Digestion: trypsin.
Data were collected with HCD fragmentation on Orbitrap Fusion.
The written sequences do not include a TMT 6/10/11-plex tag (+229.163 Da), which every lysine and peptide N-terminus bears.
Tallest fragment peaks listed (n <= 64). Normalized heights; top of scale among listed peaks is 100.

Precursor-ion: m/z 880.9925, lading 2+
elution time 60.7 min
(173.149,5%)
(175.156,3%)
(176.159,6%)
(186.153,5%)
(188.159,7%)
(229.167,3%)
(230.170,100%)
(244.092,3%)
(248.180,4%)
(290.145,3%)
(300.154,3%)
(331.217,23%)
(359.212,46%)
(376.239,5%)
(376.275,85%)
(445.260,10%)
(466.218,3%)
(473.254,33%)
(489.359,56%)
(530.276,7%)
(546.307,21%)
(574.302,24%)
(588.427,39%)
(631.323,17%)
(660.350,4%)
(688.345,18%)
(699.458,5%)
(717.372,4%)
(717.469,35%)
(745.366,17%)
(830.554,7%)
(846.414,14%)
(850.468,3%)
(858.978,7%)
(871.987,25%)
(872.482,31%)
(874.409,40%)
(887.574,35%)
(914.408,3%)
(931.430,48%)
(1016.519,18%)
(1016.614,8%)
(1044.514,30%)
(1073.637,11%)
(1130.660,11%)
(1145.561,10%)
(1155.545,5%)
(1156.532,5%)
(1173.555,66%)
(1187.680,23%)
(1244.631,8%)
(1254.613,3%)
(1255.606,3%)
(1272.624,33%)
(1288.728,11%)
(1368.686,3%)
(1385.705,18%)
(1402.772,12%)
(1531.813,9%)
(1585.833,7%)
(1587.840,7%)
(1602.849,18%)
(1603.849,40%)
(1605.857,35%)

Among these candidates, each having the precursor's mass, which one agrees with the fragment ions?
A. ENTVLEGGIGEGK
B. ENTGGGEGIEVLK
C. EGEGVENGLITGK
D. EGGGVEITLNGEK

B, namely ENTGGGEGIEVLK. The b and y ions that match come to 8 for A, 24 for B, 4 for C and 7 for D.

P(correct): 99%
Ion assignments:
cleaved tag 230.17
int. GGE 244.09
int. EGI 300.15
a1 331.22
b1 359.21
y1 376.28
a2 445.26
b2 473.25
y2 489.36
a3 546.31
b3 574.30
y3 588.43
b4 631.32
a5 660.35
b5 688.35
y4-H2O 699.46
a6 717.37
y4 717.47
b6 745.37
y5 830.55
a7 846.41
prec-H2O++ 871.99
prec-NH3++ 872.48
b7 874.41
y6 887.57
b8-NH3 914.41
b8 931.43
a9 1016.52
y7 1016.61
b9 1044.51
y8 1073.64
y9 1130.66
a10 1145.56
b10-H2O 1155.55
b10-NH3 1156.53
b10 1173.56
y10 1187.68
a11 1244.63
b11-H2O 1254.61
b11-NH3 1255.61
b11 1272.62
y11 1288.73
b12-NH3 1368.69
b12 1385.71
y12 1402.77